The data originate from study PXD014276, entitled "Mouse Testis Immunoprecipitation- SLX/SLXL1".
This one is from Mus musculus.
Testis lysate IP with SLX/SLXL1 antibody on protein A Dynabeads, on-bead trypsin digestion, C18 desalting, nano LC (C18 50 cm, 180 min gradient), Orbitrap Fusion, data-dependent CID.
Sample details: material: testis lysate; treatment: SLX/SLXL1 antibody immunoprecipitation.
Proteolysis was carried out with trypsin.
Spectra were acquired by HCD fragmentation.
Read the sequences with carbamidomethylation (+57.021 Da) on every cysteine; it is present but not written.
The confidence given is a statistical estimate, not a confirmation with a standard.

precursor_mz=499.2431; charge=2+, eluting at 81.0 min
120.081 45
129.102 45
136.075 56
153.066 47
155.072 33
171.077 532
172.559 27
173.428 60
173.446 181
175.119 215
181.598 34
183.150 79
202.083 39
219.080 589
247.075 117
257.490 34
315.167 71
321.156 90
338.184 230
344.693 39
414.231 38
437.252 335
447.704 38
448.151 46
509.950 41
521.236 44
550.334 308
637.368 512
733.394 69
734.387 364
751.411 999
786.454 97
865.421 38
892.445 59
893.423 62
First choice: DMNSLVYR, probability 0.99
Mass error: +1.8 ppm
Share of listed intensity explained: 73%
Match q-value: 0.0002
Observed mass: 996.472 Da
Peaks accounted for:
120.081 45 none
129.102 45 none
136.075 56 immonium Y
153.066 47 none
155.072 33 none
171.077 532 none
172.559 27 none
173.428 60 none
173.446 181 none
175.119 215 y1
181.598 34 none
183.150 79 none
202.083 39 internal-NS
219.080 589 a2
247.075 117 b2
257.490 34 none
315.167 71 internal-NSL
321.156 90 y2-NH3
338.184 230 y2
344.693 39 none
414.231 38 none
437.252 335 y3
447.704 38 none
448.151 46 b4
509.950 41 none
521.236 44 none
550.334 308 y4
637.368 512 y5
733.394 69 y6-H2O
734.387 364 y6-NH3
751.411 999 y6
786.454 97 none
865.421 38 y7-NH3
892.445 59 none
893.423 62 none